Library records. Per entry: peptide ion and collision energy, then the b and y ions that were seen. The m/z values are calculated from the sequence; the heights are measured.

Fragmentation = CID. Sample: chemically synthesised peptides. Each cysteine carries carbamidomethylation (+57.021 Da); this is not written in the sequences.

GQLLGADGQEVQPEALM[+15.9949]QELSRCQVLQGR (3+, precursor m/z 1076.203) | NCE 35
412.26 (300) <b4>;
473.28 (200) <y4>;
508.77 (100) <y8^2+>;
540.31 (400) <b6>;
572.35 (100) <y5>;
655.34 (300) <b7>;
712.36 (200) <b8>;
737.38 (200) <y12^2+>;
810.90 (200) <y13^2+>;
840.42 (500) <b9>;
860.44 (300) <y7>;
867.44 (600) <y14^2+>;
902.96 (1000) <y15^2+>;
967.48 (400) <y16^2+>;
969.46 (700) <b10>;
1016.54 (8701) <y8>;
1068.53 (200) <b11>;
1080.04 (300) <y18^2+>;
1103.57 (100) <y9>;
1129.57 (3101) <y19^2+>;
1194.09 (3401) <y20^2+>;
1196.59 (1200) <b12>;
1216.66 (200) <y10>;
1258.12 (1100) <y21^2+>;
1286.63 (5601) <y22^2+>;
1293.64 (300) <b13>;
1328.13 (100) <b24^2+>;
1344.15 (5698) <y23^2+>;
1345.70 (300) <y11>;
1377.66 (500) <b25^2+>;
1379.67 (2500) <y24^2+>;
1408.18 (10000) <y25^2+>;
1422.69 (200) <b14>;
1434.20 (200) <b26^2+>;
1464.72 (1899) <y26^2+>;
1493.72 (200) <b15>;
1498.23 (200) <b27^2+>;
1521.26 (500) <y27^2+>

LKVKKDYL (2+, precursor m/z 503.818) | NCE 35
242.19 (2600) <b2>;
295.17 (1200) <y2>;
341.25 (1400) <b3>;
356.74 (300) <b6^2+>;
383.23 (200) <y6^2+>;
410.19 (200) <y3>;
438.27 (5098) <b7^2+>;
447.28 (9102) <y7^2+>;
469.35 (700) <b4>;
538.29 (1600) <y4>;
597.44 (700) <b5>;
666.38 (3000) <y5>;
712.47 (1300) <b6>;
765.45 (10000) <y6>;
875.53 (600) <b7>;
893.55 (600) <y7>

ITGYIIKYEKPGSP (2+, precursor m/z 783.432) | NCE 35
357.18 (1100) <y4>;
435.22 (800) <b4>;
453.24 (300) <y8^2+>;
485.27 (600) <y5>;
509.78 (400) <y9^2+>;
548.31 (1000) <b5>;
566.32 (200) <y10^2+>;
605.35 (300) <b10^2+>;
614.31 (400) <y6>;
647.86 (300) <y11^2+>;
653.87 (100) <b11^2+>;
661.39 (1200) <b6>;
676.37 (1000) <y12^2+>;
682.38 (400) <b12^2+>;
725.90 (10000) <b13^2+>;
726.89 (1899) <y13^2+>;
777.38 (400) <y7>;
789.49 (300) <b7>;
905.47 (1400) <y8>;
952.55 (600) <b8>;
1018.56 (1300) <y9>;
1081.59 (1000) <b9>;
1131.64 (700) <y10>;
1209.69 (2100) <b10>;
1306.74 (200) <b11>;
1351.73 (200) <y12>;
1363.76 (100) <b12>

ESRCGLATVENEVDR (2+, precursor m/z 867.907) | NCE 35
373.18 (278) <b3>;
389.21 (417) <y3>;
632.30 (1666) <y5>;
703.32 (278) <b6>;
759.87 (555) <y13^2+>;
761.34 (695) <y6>;
774.36 (417) <b7>;
803.39 (10000) <y14^2+>;
860.41 (695) <y7>;
961.46 (972) <y8>;
974.47 (555) <b9>;
1032.50 (1250) <y9>;
1103.52 (1666) <b10>;
1145.58 (278) <y10>;
1202.60 (833) <y11>;
1217.56 (278) <b11>;
1346.60 (833) <b12>;
1362.63 (833) <y12>;
1445.67 (278) <b13>;
1560.70 (2917) <b14>